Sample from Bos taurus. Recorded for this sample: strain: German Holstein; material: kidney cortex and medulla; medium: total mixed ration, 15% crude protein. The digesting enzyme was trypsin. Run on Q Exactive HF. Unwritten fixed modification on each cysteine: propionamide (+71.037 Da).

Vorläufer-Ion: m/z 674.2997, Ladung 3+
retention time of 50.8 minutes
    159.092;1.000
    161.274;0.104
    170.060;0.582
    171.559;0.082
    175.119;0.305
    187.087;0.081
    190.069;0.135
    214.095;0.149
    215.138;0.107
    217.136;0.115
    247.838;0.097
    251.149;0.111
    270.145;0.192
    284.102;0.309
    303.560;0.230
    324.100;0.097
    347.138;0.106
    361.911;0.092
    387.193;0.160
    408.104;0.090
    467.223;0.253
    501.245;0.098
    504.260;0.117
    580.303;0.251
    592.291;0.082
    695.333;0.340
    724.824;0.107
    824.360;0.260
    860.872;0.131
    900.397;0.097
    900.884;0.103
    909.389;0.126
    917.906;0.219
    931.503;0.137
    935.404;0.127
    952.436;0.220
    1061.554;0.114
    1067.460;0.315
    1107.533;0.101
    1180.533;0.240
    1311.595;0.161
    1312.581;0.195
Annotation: y1 at 175.119, y3 at 467.223, y4 at 580.303, y5 at 695.333, y7 at 952.436, y8 at 1067.460, y9 at 1180.533, y10 at 1311.595, y11++ at 724.824, y14++ at 860.872, y15++ at 917.906, y7-NH3 at 935.404, y15-NH3++ at 909.389, b2-NH3 at 284.102, b6-NH3++ at 347.138, imm(W) at 159.092
Possible sequences:
1. WNGNTHMIDQEDLYER (0.99)
Chemical formula: C86H125N25O30S; Precursor mass error: +1.4 ppm; Explained intensity: 53%; Backbone bonds with an ion: 11 of 15; Protein: Prenylcysteine oxidase 1 (PCYOX1, F1N2K1); Protein positions: 488-503; Observed mass: 2019.877 Da; Residues whose order the peaks leave open: G3-T5, Q10-E11, Y14-E15